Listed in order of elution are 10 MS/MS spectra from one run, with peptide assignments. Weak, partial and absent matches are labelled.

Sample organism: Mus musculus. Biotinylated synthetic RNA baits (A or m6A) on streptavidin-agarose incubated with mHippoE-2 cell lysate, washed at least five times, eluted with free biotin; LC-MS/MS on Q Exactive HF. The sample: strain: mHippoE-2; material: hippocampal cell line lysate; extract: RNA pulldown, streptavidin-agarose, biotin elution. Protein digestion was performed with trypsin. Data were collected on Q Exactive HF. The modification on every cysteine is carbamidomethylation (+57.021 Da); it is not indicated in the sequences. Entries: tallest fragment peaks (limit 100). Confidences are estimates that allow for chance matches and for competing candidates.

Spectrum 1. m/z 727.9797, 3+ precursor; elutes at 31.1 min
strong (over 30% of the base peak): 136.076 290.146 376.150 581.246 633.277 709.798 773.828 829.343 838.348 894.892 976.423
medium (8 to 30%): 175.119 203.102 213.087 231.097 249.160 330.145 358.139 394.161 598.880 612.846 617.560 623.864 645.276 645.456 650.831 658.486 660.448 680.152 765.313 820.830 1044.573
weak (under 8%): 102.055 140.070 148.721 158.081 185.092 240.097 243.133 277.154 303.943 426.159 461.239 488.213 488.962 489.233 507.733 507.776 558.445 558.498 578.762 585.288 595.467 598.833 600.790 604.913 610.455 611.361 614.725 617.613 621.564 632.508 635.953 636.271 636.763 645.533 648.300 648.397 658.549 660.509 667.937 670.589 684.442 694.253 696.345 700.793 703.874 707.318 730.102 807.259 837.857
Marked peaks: 102.055 [a1], 136.076 [imm Y], 175.119 [y1], 203.102 [a2], 213.087 [b2-H2O], 231.097 [b2], 243.133 [internal IE], 249.160 [internal YI-CO], 277.154 [internal YI], 290.146 [y2], 330.145 [y5-NH3 2+], 376.150 [b3-H2O], 394.161 [b3], 488.213 [y8 2+], 489.233 [b4-H2O], 581.246 [y10 2+], 636.271 [y11-H2O 2+], 636.763 [y11-NH3 2+], 645.276 [y11 2+], 700.793 [y12-H2O 2+], 709.798 [y12 2+], 765.313 [y13-NH3 2+], 773.828 [y13 2+], 829.343 [y14-H2O 2+], 838.348 [y14 2+], 894.892 [y15 2+], 976.423 [y16 2+]
Ranking: {"ETYIEQEQGENANDRN(deam)DR": "90%"}
Protein: Exosome complex exonuclease RRP44 (Dis3, Q9CSH3)

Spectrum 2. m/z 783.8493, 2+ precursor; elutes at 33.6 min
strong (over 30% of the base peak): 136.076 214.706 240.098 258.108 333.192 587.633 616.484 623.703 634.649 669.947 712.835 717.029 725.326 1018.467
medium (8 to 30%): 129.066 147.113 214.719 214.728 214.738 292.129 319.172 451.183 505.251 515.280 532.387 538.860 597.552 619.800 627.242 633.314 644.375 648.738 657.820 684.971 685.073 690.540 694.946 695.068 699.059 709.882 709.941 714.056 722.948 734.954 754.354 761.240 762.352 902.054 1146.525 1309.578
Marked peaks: 136.076 [imm Y], 240.098 [b2-H2O], 258.108 [b2], 319.172 [y3], 505.251 [y4], 633.314 [y5], 762.352 [y6], 1018.467 [y8], 1146.525 [y9], 1309.578 [y10]
Ranking: {"EQYQQQQ(deam)QWGSR": "90%", "EQYQQQQQ(deam)WGSR": "5%"}
These differ only in where the modification sits.
Protein: Heterogeneous nuclear ribonucleoprotein D0 (Hnrnpd, Q60668)

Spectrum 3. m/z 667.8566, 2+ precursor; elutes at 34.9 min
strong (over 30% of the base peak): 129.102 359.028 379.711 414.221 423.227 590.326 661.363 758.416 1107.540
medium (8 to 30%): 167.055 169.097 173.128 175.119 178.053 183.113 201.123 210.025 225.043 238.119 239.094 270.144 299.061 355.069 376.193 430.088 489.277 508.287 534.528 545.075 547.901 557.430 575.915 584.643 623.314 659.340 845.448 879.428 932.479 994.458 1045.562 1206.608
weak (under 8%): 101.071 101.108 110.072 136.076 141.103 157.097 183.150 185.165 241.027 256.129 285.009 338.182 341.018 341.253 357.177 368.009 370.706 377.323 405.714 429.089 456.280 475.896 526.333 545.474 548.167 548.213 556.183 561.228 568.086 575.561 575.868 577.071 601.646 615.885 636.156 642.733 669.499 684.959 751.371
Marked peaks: 101.071 [imm Q], 101.108 [a1], 136.076 [imm Y], 175.119 [y1], 338.182 [y2], 341.253 [b3], 376.193 [y6 2+], 414.221 [b7 2+], 456.280 [b4], 508.287 [y4], 623.314 [y5], 659.340 [precursor-NH3 2+], 751.371 [y6], 879.428 [y7], 994.458 [y8], 1107.540 [y9], 1206.608 [y10]
Ranking: {"KVIDQQN(deam)GLYR": "99%"}
Protein: Replication protein A 70 kDa DNA-binding subunit (Rpa1, Q8VEE4)

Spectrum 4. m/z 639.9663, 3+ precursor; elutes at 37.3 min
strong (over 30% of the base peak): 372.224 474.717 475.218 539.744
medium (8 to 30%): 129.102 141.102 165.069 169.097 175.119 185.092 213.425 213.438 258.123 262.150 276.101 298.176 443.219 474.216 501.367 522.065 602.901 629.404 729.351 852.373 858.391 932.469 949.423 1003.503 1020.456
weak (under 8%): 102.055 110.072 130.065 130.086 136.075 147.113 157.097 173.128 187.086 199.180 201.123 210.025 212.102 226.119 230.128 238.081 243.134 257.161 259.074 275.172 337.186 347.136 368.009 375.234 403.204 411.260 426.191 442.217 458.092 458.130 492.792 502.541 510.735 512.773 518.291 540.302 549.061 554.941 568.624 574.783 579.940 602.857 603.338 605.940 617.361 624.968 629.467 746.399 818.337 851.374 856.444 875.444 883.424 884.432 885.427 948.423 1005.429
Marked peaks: 102.055 [imm E], 129.102 [y1-H2O], 130.086 [y1-NH3], 147.113 [y1], 157.097 [a2], 185.092 [b2], 257.161 [y2-H2O], 275.172 [y2], 298.176 [b3], 372.224 [y3], 411.260 [b4], 540.302 [b5], 729.351 [y6], 858.391 [y7], 1005.429 [y8]
Ranking: {"SPLIESTANM(ox)ENN(deam)QPQK": "40%", "SPLIESTANM(ox)EN(deam)NQPQK": "35%", "SPLIESTANM(ox)ENNQ(deam)PQK": "10%"}
These differ only in where the modification sits.
Protein: Protein phosphatase 1 regulatory subunit 12A (Ppp1r12a, Q9DBR7)

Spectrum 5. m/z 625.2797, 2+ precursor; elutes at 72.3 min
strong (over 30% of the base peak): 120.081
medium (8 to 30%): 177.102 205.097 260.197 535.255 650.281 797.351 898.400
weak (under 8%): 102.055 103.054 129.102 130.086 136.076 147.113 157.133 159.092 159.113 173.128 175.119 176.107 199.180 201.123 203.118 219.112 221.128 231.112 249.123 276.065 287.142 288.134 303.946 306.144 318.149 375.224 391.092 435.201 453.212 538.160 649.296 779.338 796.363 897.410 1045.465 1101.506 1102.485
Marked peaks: 120.081 [imm F], 129.102 [y1-H2O], 130.086 [y1-NH3], 147.113 [y1], 177.102 [a2], 205.097 [b2], 221.128 [internal FT-CO], 231.112 [internal FT-H2O], 249.123 [internal FT], 260.197 [y2], 276.065 [internal N(deam)C], 288.134 [internal GFT-H2O], 306.144 [internal GFT], 375.224 [y3], 391.092 [internal N(deam)CD], 435.201 [b4-H2O], 453.212 [b4], 535.255 [y4], 538.160 [internal FN(deam)CD], 650.281 [y5], 779.338 [y6-H2O], 797.351 [y6], 898.400 [y7], 1045.465 [y8], 1102.485 [y9]
Ranking: {"FGFTFN(deam)CDIK": "98%"}
Protein: RNA 3'-terminal phosphate cyclase (RtcA, Q9D7H3)

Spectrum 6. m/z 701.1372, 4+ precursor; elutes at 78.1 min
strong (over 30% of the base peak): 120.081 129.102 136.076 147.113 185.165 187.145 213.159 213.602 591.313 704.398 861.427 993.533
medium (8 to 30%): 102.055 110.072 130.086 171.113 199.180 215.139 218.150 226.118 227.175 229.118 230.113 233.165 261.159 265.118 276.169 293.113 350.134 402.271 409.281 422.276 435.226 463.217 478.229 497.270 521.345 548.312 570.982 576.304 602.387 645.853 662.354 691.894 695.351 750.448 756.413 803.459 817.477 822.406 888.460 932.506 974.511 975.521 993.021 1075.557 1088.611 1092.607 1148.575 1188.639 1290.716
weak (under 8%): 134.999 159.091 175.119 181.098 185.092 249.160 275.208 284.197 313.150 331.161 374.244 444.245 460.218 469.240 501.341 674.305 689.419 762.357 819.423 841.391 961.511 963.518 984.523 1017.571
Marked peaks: 110.072 [imm H], 120.081 [imm F], 129.102 [y1-H2O], 130.086 [y1-NH3], 147.113 [y1], 275.208 [y2], 313.150 [b3-H2O], 331.161 [b3], 374.244 [internal FLI], 422.276 [y3], 460.218 [b4-H2O], 478.229 [b4], 497.270 [y8 2+], 521.345 [y4], 591.313 [b5], 645.853 [y11 2+], 662.354 [y17 3+], 695.351 [internal PLHSLM(ox)], 704.398 [b6], 750.448 [y6], 756.413 [b13 2+], 817.477 [b7], 819.423 [y14 2+], 975.521 [y8-H2O], 984.523 [y17-NH3 2+], 993.021 [y17 2+], 993.533 [y8], 1075.557 [y9-NH3], 1092.607 [y9], 1290.716 [y11]
Ranking: {"SDKFLIIPLHSLM(ox)PTVN(deam)QTQVFKK": "75%", "SDKFLIIPLHSLM(ox)PTVNQ(deam)TQVFKK": "20%"}
These differ only in where the modification sits.
Protein: ATP-dependent DNA/RNA helicase DHX36 (Dhx36, Q8VHK9)

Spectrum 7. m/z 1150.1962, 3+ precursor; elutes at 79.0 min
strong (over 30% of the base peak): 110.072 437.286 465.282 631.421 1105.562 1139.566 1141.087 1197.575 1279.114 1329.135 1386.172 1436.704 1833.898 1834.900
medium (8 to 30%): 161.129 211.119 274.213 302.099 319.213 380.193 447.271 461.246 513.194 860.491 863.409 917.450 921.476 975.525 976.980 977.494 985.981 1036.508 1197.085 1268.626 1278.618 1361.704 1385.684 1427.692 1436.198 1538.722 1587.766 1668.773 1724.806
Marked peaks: 110.072 [imm H], 302.099 [b3], 461.246 [y4], 513.194 [b6-CH4SO], 921.476 [y8], 1105.562 [y10], 1139.566 [y21 2+], 1197.085 [y22 2+], 1268.626 [y11], 1278.618 [y23 2+], 1279.114 [y23 2+ iso1], 1329.135 [y24 2+], 1385.684 [y25 2+], 1427.692 [y26-NH3 2+], 1436.198 [y26 2+], 1436.704 [y26 2+ iso1]
Ranking: {"DGEAGM(ox)TLTYDPTTAALHNGFYPSPYSIATNR as its M+1 isotope": "50%", "DGEAGM(ox)TLTYDPTTAALHN(deam)GFYPSPYSIATNR": "10%"}
A deamidated peptide is hard to tell from a heavier isotope of the unmodified one.

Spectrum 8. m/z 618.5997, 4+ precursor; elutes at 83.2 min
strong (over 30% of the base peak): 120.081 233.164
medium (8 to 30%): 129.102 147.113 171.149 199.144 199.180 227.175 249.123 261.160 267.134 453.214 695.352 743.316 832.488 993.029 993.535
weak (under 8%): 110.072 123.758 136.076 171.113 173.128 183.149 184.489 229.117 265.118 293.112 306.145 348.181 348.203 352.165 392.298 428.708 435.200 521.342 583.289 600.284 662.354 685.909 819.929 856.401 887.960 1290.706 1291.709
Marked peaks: 110.072 [imm H], 120.081 [imm F], 129.102 [y1-H2O], 147.113 [y1], 199.180 [internal LI-CO], 227.175 [internal LI], 233.164 [a2], 261.160 [b2], 348.203 [internal PLH], 521.342 [y4], 662.354 [y17 3+], 695.352 [internal PLHSLM(ox)], 887.960 [y15 2+], 993.029 [y17 2+], 993.535 [y8], 1290.706 [y11], 1291.709 [y11 iso1]
Ranking: {"FLIIPLHSLM(ox)PTVN(deam)QTQVFKK": "50%", "FLIIPLHSLM(ox)PTVNQ(deam)TQVFKK": "15%", "FLIIPLHSLM(ox)PTVNQTQ(deam)VFKK": "15%"}
These differ only in where the modification sits.

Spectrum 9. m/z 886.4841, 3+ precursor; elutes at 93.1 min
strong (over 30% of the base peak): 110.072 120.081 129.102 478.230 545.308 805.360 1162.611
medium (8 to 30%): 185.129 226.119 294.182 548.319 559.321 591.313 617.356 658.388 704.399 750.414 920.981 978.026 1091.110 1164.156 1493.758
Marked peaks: 110.072 [imm H], 120.081 [imm F], 129.102 [y1-H2O], 294.182 [y2], 478.230 [b4], 548.319 [internal PLHSL], 591.313 [b5], 617.356 [b11-H2O 2+], 704.399 [b6], 750.414 [y6], 920.981 [y16 2+], 1162.611 [y10], 1164.156 [y20 2+], 1493.758 [y13]
Ranking: {"SDKFLIIPLHSLMPTVN(deam)QTQVFK": "85%"}
Protein: ATP-dependent DNA/RNA helicase DHX36 (Dhx36, Q8VHK9)

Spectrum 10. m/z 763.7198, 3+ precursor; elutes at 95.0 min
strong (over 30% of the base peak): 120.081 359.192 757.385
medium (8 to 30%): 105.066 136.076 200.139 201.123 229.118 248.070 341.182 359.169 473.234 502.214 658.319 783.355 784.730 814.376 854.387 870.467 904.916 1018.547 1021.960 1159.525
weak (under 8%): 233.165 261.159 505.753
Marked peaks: 120.081 [imm F], 201.123 [a2], 229.118 [b2], 233.165 [internal LF-CO], 261.159 [internal LF], 341.182 [y3-H2O], 359.169 [internal PFN], 359.192 [y3], 473.234 [y4], 502.214 [b5], 658.319 [internal PTTPFN], 757.385 [y7], 783.355 [b8-H2O], 870.467 [y8], 1159.525 [b11]
Ranking: {"VEGSEPTTPFNLFIGNLNPN(deam)K": "85%"}
Protein: Nucleolin (Ncl, P09405)